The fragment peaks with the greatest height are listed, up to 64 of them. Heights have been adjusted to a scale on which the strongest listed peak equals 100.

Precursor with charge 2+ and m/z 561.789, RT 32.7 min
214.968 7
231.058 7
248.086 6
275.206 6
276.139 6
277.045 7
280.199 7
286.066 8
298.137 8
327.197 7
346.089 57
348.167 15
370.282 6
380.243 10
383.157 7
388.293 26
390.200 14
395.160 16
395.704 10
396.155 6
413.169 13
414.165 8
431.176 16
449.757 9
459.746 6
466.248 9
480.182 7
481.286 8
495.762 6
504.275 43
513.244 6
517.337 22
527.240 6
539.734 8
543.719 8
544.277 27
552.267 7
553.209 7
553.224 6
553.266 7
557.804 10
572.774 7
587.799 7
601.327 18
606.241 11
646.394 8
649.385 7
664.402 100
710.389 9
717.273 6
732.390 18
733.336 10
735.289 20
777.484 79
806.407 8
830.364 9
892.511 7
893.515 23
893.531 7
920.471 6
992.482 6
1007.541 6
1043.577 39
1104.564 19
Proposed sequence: DN(deam)DLFELKK
Estimated probability: 0.99
Molecular formula: C50H79N11O18
Theoretical neutral mass: 1121.5605 Da
Cleavages seen: 7 of 8
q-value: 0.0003
From protein: SapC surface layer protein (CCNA_00215, A0A0H3C4Q7)
Protein positions: 176-184
Species: Caulobacter vibrioides
Order taken from the database: none
What each peak is: 664.402 y5; 777.484 y6; 346.089 b3; 504.275 y8²⁺; 388.293 y3; 517.337 y4; 735.289 b6; 390.200 LFE internal; 606.241 b5; 380.243 y6-H2O²⁺; 830.364 b7-H2O; 646.394 y5-H2O; 892.511 y7; 553.266 parent-NH3²⁺; 231.058 b2; 370.282 y3-H2O; 1007.541 y8; 495.762 y8-NH3²⁺; 717.273 b6-H2O; 275.206 y2

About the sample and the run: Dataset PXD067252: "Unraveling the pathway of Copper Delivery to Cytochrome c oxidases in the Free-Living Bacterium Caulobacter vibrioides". The sample derives from Caulobacter vibrioides NA1000. The sample: strain: NA1000; material: whole cells. For digestion, trypsin was used. Mass spectrometer used: timsTOF Pro.